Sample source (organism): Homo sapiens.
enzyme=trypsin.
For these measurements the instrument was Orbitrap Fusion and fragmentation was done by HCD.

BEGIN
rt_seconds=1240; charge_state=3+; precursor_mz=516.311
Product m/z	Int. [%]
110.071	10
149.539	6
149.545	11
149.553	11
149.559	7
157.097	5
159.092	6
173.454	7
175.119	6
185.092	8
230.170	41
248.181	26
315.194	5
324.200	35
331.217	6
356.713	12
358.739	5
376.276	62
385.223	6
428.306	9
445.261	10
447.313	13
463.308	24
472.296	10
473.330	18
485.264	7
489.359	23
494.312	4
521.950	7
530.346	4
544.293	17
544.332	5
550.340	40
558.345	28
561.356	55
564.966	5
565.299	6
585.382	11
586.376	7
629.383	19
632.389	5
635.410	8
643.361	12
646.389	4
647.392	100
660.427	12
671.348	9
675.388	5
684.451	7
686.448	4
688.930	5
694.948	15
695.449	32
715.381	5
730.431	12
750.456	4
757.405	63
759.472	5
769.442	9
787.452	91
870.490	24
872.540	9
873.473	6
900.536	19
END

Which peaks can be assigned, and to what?
int(PS-CO) at 157.097, int(PS) at 185.092, intact tag at 230.170, y4-H2O++ at 315.194, y4++ at 324.200, b1 at 331.217, y1 at 376.276, b2 at 445.261, y2 at 463.308, a3 at 530.346, y3 at 550.340, b3 at 558.345, b4 at 629.383, y4 at 647.392, b5 at 730.431, b6-H2O at 769.442, b6 at 787.452, a7 at 872.540, b7 at 900.536

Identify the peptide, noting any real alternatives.
#1 (tmt)-TNLATGIPSSK(tmt) (confidence 0.99)

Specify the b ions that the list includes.
b1, b2, b3, b4, b5, b6 and b7.

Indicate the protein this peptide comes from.
Transmembrane protein 230 (TMEM230, Q96A57), residues 6 to 16.